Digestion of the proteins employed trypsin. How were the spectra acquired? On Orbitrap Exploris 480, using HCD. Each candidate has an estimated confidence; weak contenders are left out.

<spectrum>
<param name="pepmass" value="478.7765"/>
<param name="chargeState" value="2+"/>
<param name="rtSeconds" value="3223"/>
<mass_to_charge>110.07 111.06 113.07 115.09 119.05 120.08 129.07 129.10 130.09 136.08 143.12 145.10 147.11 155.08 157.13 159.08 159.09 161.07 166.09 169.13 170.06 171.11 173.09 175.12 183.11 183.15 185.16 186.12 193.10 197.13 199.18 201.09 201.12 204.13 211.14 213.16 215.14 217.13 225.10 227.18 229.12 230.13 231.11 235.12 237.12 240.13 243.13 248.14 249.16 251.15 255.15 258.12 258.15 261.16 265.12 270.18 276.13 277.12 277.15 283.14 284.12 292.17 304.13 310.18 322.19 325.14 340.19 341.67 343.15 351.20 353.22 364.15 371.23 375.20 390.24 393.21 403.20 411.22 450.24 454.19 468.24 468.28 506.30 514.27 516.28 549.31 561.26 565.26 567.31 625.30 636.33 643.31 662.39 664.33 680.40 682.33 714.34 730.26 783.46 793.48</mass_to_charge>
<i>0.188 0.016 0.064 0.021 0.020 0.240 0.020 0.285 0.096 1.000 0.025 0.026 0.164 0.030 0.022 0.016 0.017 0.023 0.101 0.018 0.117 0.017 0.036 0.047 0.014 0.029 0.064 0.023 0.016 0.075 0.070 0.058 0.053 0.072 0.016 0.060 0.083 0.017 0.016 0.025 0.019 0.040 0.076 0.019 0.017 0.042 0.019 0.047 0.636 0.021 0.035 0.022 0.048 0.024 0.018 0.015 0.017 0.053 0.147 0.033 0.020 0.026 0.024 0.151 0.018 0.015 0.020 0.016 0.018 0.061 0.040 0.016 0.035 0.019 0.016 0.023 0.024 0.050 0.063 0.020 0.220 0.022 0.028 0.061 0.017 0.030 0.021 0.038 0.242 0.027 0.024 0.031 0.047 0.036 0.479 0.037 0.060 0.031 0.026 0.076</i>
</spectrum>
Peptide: YIIVGTYK, high, 99%
PTMs: none
Chemical formula: C47H73N9O12
Theoretical neutral mass: 955.5379 Da
Backbone bonds with an ion: 7 of 7
Neutral mass: 955.538 Da
Order taken from the database: none
Fragment assignments: 147.11 y1; 310.18 y2; 411.22 y3; 468.24 y4; 567.31 y5; 680.40 y6; 793.48 y7; 277.15 b2; 390.24 b3; 129.10 y1-H2O; 130.09 y1-NH3; 292.17 y2-H2O; 393.21 y3-H2O; 450.24 y4-H2O; 549.31 y5-H2O; 662.39 y6-H2O; 249.16 a2; 159.08 int. GT; 185.16 int. IV-CO; 199.18 int. II-CO; 213.16 int. IV; 227.18 int. II; 237.12 int. TY-CO; 240.13 int. VGT-H2O; 258.15 int. VGT; 265.12 int. TY; 270.18 int. IVG; 371.23 int. IVGT; 136.08 imm Y
Probably co-isolated: ELAEYFGK, 2+, precursor 478.74. Ions: 204.13 y2; 243.13 b2; 351.20 y3; 514.27 y4; 643.31 y5; 714.34 y6